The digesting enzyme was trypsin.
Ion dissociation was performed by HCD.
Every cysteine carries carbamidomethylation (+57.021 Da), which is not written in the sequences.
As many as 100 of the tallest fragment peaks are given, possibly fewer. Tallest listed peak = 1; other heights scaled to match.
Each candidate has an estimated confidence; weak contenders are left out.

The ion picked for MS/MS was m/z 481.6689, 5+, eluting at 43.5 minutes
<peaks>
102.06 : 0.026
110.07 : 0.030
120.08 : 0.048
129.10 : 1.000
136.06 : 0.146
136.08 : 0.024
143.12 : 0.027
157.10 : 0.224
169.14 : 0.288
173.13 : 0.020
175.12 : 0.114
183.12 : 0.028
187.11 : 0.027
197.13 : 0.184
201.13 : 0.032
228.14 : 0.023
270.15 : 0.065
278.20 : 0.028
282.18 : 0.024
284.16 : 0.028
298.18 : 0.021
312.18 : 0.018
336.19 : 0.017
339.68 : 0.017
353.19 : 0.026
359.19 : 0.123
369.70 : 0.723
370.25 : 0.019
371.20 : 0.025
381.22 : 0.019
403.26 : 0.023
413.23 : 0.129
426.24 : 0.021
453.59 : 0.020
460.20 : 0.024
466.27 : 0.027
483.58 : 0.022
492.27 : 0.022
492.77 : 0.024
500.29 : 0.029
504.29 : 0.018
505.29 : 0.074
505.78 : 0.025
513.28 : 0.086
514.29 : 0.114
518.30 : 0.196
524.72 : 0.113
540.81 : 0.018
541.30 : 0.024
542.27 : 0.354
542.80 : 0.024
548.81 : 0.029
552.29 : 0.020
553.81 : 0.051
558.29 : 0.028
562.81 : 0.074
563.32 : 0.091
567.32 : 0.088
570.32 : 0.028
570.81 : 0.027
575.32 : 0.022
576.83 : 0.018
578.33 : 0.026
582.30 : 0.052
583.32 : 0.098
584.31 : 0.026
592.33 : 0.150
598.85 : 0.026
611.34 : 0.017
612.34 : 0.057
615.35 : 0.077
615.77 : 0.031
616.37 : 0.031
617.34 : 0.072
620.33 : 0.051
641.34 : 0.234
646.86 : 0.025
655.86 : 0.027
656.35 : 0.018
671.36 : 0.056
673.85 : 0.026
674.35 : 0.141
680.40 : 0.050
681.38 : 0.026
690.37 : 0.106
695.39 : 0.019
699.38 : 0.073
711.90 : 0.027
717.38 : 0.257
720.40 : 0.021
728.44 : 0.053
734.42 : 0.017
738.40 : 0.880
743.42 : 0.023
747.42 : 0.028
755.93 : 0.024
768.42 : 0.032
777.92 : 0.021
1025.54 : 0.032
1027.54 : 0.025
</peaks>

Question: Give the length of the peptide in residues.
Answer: The peptide has 23 residues.

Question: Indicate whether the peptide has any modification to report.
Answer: Modifications to report: none.

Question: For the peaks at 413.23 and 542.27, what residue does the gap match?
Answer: The gap equals 129.04 and corresponds to glutamate (E), which has a residue mass of 129.04.

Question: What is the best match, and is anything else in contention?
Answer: GVAGLRDGKEVTPVSSIPVETHR
Confidence: very high, 99%

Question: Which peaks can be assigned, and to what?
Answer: 175.12: y1, 312.18: y2, 413.23: y3, 542.27: y4, 641.34: y5, 738.40: y6, 369.70: y6²⁺, 426.24: y7²⁺, 1025.54: y9, 562.81: y10²⁺, 611.34: y11²⁺, 157.10: b2, 228.14: b3, 492.27: b10²⁺, 592.33: b12²⁺, 553.81: y10-H2O²⁺, 583.32: b12-H2O²⁺, 681.38: b14-H2O²⁺, 768.42: b16-H2O²⁺, 129.10: a2, 169.14: internal-PV-CO, 173.13: internal-VT-CO, 183.12: internal-VT-H2O, 187.11: internal-VS, 197.13: internal-PV, 201.13: internal-VT, 284.16: internal-PVS, 298.18: internal-VTP, 371.20: internal-PVSS, 102.06: imm. E, 110.07: imm. H, 492.77: b10²⁺ 13C, 563.32: y10²⁺ 13C